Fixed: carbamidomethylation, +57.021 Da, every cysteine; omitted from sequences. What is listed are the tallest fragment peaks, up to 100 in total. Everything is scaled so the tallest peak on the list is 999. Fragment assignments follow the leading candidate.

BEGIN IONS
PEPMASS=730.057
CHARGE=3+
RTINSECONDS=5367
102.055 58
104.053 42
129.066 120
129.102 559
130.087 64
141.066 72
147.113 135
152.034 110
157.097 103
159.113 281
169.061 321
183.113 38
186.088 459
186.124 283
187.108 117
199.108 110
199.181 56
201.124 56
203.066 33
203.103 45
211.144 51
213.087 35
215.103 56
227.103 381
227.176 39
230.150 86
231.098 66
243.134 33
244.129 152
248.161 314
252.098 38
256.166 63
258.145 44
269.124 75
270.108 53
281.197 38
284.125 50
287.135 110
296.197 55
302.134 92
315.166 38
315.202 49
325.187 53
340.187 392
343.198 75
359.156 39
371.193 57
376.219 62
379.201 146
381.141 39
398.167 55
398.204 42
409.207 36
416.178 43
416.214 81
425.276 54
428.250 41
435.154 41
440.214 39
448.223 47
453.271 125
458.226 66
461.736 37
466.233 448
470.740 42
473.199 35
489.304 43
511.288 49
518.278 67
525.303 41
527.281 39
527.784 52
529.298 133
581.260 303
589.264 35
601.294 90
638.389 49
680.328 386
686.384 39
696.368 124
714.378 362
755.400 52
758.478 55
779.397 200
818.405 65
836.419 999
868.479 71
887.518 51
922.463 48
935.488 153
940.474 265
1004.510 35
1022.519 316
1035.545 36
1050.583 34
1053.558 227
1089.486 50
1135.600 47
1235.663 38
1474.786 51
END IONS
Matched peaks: 147.113: y1 +K, 248.161: y2 +T, 379.201: y3 +M, 466.233: y4 +S, 581.260: y5 +D, 680.328: y6 +V, 779.397: y7 +V, 836.419: y8 +G, 935.488: y9 +V, 1022.519: y10 +S, 1135.600: y11 +L, 1474.786: y14 +PEL, 186.088: b2 +GQ, 287.135: b3 +T, 416.178: b4 +E, 473.199: b5 +G, 601.294: b6 +K, 714.378: b7 +I, 940.474: b9 +PE, 470.740: b9^2, 1053.558: b10 +L, 527.281: b10^2, 129.102: y1-H2O, 130.087: y1-NH3, 230.150: y2-H2O, 448.223: y4-H2O, 818.405: y8-H2O, 1004.510: y10-H2O, 169.061: b2-NH3, 269.124: b3-H2O, 270.108: b3-NH3, 398.167: b4-H2O, 696.368: b7-H2O, 922.463: b9-H2O, 461.736: b9-H2O^2, 1035.545: b10-H2O, 518.278: b10-H2O^2, 1235.663: b12-H2O, 686.384: a7, 157.097: internal-VG, 159.113: internal-SV-CO, 183.113: internal-LS-H2O, 186.124: internal-GK, 187.108: internal-SV, 199.108: internal-PE-CO, 199.181: internal-LL-CO, 201.124: internal-LS, 203.066: internal-DS, 203.103: internal-TE-CO, 211.144: internal-IP, 213.087: internal-TE-H2O, 215.103: internal-VD, 227.103: internal-PE, 227.176: internal-LL, 231.098: internal-TE, 243.134: internal-EL, 244.129: internal-SVG, 256.166: internal-VGV, 284.125: internal-VDS-H2O, 302.134: internal-VDS, 315.166: internal-EGK, 340.187: internal-IPE, 343.198: internal-SVGV, 359.156: internal-QTE, 371.193: internal-GVVD, 416.214: internal-TEGK, 428.250: internal-EGKI, 435.154: internal-DSMT, 453.271: internal-IPEL, 102.055: immonium E, 104.053: immonium M, 527.784: b10^2 13C
ID: GQTEGKIPELLSVGVVDSMTK
Match confidence: very high
Formula: C94H162N24O33S
Calculated monoisotopic mass: 2187.1457 Da
Intensity explained: 87%
Backbone bonds with an ion: 18 of 20
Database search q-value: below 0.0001
Precursor neutral mass: 2187.149 Da
Order not shown by the fragments: G1-Q2, P8-E9

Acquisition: Organism: Mus musculus. Sample conditions: fraction: SAX fraction pH 3. Enzyme used for proteolysis: trypsin. Spectra were acquired by HCD fragmentation.